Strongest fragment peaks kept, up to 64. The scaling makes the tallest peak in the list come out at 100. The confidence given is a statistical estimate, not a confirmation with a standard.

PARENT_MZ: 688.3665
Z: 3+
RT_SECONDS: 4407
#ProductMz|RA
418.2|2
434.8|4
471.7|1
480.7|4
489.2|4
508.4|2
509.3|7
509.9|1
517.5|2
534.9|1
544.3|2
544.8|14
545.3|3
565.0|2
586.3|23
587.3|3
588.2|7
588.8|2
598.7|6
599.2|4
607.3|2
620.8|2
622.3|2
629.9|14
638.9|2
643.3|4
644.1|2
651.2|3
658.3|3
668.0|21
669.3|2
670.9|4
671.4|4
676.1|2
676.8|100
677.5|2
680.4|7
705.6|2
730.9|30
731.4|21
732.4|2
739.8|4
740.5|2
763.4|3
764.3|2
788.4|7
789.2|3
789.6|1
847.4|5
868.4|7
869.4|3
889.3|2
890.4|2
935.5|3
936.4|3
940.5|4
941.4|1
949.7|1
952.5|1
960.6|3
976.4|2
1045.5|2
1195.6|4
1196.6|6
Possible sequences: {"(tmtpro)-LPSEHPYGN(deam)GVAIFTR": "40%", "none of these": "60%"}
Neutral mass: 2062.078 Da
Fragment annotation:
  731.4 b4 or y13^2
  868.4 b5
  1195.6 y11
  935.5 y9
  763.4 y7
  869.4 b5 isotope

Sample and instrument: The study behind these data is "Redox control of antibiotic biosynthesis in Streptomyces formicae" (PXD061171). Sample from Streptomyces formicae. Enzyme: trypsin. Fragmentation by CID; spectra measured on Orbitrap Eclipse. Fragments were measured at unit resolution, so match them within 0.5 m/z.